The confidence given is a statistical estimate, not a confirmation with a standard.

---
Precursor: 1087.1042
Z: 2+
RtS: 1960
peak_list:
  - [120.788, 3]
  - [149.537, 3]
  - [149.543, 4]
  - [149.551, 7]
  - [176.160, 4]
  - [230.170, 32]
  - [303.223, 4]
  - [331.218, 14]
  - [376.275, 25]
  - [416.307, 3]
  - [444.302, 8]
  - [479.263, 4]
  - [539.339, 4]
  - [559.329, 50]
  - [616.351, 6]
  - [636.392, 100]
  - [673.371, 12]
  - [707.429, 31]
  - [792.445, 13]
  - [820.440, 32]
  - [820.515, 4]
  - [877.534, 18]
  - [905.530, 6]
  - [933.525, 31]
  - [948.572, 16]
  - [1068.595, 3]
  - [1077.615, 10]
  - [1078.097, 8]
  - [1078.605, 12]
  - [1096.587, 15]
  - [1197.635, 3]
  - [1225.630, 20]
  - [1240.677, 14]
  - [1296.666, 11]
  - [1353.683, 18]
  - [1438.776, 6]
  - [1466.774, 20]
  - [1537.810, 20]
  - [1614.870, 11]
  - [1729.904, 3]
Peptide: [+229.1629]-TLDGGFIYEAGLAPYK[+229.1629]
Confidence: almost certain
Lower-ranked matches: none
Formula: C97[13C]8H159N19[15N]2O28
Monoisotopic mass: 2172.1873 Da
Precursor error: +3.0 ppm
Explained intensity: 96%
From protein: Lactotransferrin (LTF, P02788)
Precursor neutral mass: 2172.194 Da
Order not shown by the fragments: none
Peak identities:
intact tag: 230.17
a(1): 303.22
b(1): 331.22
y(1): 376.28
a(2): 416.31
b(2): 444.30
y(2): 539.34
b(3): 559.33
b(4): 616.35
y(3): 636.39
b(5): 673.37
y(4): 707.43
a(6): 792.45
b(6): 820.44
y(5): 820.52
y(6): 877.53
a(7): 905.53
b(7): 933.53
y(7): 948.57
a(8): 1068.60
y(8): 1077.62
precursor-18^2: 1078.10
precursor-18^2 isotope: 1078.61
b(8): 1096.59
a(9): 1197.64
b(9): 1225.63
y(9): 1240.68
b(10): 1296.67
b(11): 1353.68
a(12): 1438.78
b(12): 1466.77
b(13): 1537.81
y(13): 1614.87
y(14): 1729.90

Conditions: This sample is of Homo sapiens origin. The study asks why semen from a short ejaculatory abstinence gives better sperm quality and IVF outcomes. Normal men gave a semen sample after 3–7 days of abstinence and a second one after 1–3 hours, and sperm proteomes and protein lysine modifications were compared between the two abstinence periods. Sample details: material: sperm from semen; clinical group: normal. Protease for the digest: trypsin. Instrument = Orbitrap Fusion; fragmentation = HCD.